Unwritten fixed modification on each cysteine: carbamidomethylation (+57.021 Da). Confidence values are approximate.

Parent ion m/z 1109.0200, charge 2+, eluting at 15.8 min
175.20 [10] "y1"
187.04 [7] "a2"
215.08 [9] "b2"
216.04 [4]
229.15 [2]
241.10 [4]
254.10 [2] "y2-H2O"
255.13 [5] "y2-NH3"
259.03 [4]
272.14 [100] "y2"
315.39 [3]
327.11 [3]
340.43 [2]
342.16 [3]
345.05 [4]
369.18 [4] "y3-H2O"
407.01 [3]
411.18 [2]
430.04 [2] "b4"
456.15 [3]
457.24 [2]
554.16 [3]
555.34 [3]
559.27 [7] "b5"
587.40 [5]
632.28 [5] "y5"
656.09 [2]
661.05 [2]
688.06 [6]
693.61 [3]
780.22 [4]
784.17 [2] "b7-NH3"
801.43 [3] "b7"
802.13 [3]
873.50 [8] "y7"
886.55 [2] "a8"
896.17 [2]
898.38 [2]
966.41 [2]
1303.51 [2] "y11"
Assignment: DVSQEELLDVTDQLNMDPR - 0.99
Chemical formula: C91H149N25O37S
Error: -0.6 ppm
Share of listed intensity explained: 69%
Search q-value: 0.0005
Observed mass: 2216.025 Da
Order not shown by the fragments: D1-V2, S3-Q4, E6-L7, D9-D12, Q13-L14, N15-D17

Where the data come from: Spectral libraries for DIA and PRM assays of viral proteins were also generated. The digestion used trypsin. What were the spectra measured on? Orbitrap Fusion Lumos. Fragment masses are of low resolution, good to about 0.5 m/z.